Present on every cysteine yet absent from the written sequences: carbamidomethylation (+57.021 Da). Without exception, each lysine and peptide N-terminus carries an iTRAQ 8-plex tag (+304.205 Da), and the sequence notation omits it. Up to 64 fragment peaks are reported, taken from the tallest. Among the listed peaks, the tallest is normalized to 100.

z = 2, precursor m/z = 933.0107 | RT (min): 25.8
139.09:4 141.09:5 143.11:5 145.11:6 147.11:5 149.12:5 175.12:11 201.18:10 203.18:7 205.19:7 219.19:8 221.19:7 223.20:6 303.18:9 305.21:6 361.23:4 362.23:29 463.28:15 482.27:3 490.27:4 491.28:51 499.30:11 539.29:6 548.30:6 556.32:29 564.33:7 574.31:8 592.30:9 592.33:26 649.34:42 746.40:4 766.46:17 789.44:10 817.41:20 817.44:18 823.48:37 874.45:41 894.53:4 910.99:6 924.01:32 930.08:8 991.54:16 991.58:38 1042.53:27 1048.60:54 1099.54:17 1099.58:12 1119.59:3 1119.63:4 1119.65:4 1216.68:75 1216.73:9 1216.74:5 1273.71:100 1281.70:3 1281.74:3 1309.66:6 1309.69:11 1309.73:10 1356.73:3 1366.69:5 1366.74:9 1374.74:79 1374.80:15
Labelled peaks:
| m/z | ion |
|---|---|
| 175.12 | y1 |
| 303.18 | y3 |
| 499.30 | y5 |
| 556.32 | y6 |
| 766.46 | y8 |
| 823.48 | y9 |
| 894.53 | y10 |
| 991.58 | y11 |
| 1048.60 | y12 |
| 1119.63 | y13 |
| 1216.68 | y14 |
| 1273.71 | y15 |
| 1374.74 | y16 |
| 362.23 | b1 |
| 491.28 | b2 |
| 592.33 | b3 |
| 649.34 | b4 |
| 746.40 | b5 |
| 817.44 | b6 |
| 874.45 | b7 |
| 1042.53 | b9 |
| 1099.58 | b10 |
| 1309.69 | b12 |
| 1366.74 | b13 |
| 482.27 | y5-NH3 |
| 539.29 | y6-NH3 |
| 1356.73 | y16-H2O |
| 574.31 | b3-H2O |
| 463.28 | a2 |
| 564.33 | a3 |
| 789.44 | a6 |
| 924.01 | p-H2O²⁺ |
Rank 1: GETGPAGPAGPIGPVGAR
Probability correct: 99%
Formula: C74[13C]7H133N24[15N]O25
Mass error: -2.2 ppm
Explained intensity: 78%
Cleavages seen: 14 of 17
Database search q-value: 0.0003
Protein's organism: Felis catus
Observed mass: 1864.007 Da
Order not shown by the fragments: P11-I12, P14-V15, G16-A17

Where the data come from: The material is from Felis catus. Sample conditions: time: 7 days post-infection. Digested with trypsin. Acquisition was done on TripleTOF 5600.